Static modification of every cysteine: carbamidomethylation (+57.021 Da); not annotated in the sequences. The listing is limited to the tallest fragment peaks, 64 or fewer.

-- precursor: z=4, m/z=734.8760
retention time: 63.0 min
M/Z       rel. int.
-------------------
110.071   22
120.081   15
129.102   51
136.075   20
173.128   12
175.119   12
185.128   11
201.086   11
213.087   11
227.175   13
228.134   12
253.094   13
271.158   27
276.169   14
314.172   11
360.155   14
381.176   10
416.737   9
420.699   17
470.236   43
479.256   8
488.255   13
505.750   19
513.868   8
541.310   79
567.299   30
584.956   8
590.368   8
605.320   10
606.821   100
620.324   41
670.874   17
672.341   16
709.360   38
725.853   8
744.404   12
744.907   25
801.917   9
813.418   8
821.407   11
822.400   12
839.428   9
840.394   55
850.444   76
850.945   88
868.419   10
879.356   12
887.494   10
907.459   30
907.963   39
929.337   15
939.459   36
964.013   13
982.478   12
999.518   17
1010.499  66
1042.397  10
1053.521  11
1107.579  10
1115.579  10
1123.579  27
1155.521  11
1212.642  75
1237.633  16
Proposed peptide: HN[+0.9840]LITEMVALNPDFKPPADYKPPATR (confidence 98%)
PTMs: deamidation on N2 | Formula: C133H206N34O39S | Error: -5.2 ppm | Bonds covered: 17 of 25 | Protein match: Splicing factor 1 (SF1, Q15637) | Residues: 110-135 | Residues whose order the peaks leave open: H1-N2, T5-E6, P17-D19, Y20-K21, P22-A24
Peaks accounted for: 110.071 [Imm-H]; 120.081 [Imm-F]; 136.075 [Imm-Y]; 175.119 [y1]; 185.128 [int AL]; 213.087 [int PD]; 227.175 [int LI]; 228.134 [int LN]; 253.094 [b2]; 271.158 [y5²⁺]; 276.169 [y2]; 360.155 [int PDF]; 381.176 [int PPAD]; 416.737 [y7²⁺]; 420.699 [b7²⁺]; 470.236 [b8²⁺]; 479.256 [b4]; 505.750 [b9²⁺]; 541.310 [y5]; 567.299 [y15³⁺]; 605.320 [y16³⁺]; 606.821 [y11²⁺]; 670.874 [y12²⁺]; 709.360 [b6]; 744.404 [y13²⁺]; 801.917 [y14²⁺]; 840.394 [b7]; 850.444 [y15²⁺]; 850.945 [y15²⁺ isotope]; 907.459 [y16²⁺]; 907.963 [y16²⁺ isotope]; 939.459 [b8]; 964.013 [y17²⁺]; 999.518 [y18²⁺]; 1010.499 [b9]; 1115.579 [y10]; 1123.579 [b10]; 1212.642 [y11]; 1237.633 [b11]

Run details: Material from Homo sapiens was analysed. The sample: material: cell lysate affinity pull-down. Digestion: trypsin. Instrument: Q Exactive Plus; fragmentation: HCD.